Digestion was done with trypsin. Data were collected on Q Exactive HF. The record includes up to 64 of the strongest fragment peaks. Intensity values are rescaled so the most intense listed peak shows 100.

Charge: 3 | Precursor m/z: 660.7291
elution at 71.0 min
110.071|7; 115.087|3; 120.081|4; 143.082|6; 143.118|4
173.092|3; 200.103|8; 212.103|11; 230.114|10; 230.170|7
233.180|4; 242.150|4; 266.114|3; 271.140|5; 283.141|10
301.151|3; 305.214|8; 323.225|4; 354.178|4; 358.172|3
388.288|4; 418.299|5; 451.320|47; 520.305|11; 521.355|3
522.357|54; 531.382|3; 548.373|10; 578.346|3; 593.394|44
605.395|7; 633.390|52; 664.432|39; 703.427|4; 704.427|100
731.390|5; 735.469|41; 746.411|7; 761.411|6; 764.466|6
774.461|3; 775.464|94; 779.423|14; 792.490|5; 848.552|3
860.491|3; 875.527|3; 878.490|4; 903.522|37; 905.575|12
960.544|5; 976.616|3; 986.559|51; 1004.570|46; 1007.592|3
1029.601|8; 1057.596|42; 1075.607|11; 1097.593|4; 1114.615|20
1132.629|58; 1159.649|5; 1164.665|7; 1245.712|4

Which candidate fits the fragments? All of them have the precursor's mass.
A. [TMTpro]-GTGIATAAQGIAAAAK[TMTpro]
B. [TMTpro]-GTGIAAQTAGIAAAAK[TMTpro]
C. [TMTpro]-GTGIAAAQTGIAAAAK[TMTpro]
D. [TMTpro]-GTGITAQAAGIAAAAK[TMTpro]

Chosen: B ([TMTpro]-GTGIAAQTAGIAAAAK[TMTpro]). b and y ion matches: 13 for A, 17 for B, 14 for C and 14 for D.

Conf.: 0.99
Labelled peaks: 451.320 -> y1 | 522.357 -> y2 | 593.394 -> y3 | 664.432 -> y4 | 735.469 -> y5 | 848.552 -> y6 | 905.575 -> y7 | 976.616 -> y8 | 520.305 -> b3 | 633.390 -> b4 | 704.427 -> b5 | 775.464 -> b6 | 903.522 -> b7 | 1004.570 -> b8 | 1075.607 -> b9 | 1132.629 -> b10 | 1245.712 -> b11 | 986.559 -> b8-H2O | 1057.596 -> b9-H2O | 1114.615 -> b10-H2O | 605.395 -> a4 | 875.527 -> a7 | 115.087 -> AA-CO internal | 143.082 -> AA internal | 173.092 -> TA internal | 200.103 -> AQ internal | 212.103 -> QT-H2O internal | 230.114 -> QT internal | 242.150 -> GIA internal | 271.140 -> AAQ internal | 283.141 -> AQT-H2O internal | 301.151 -> AQT internal | 358.172 -> QTAG internal | 305.214 -> cleaved tag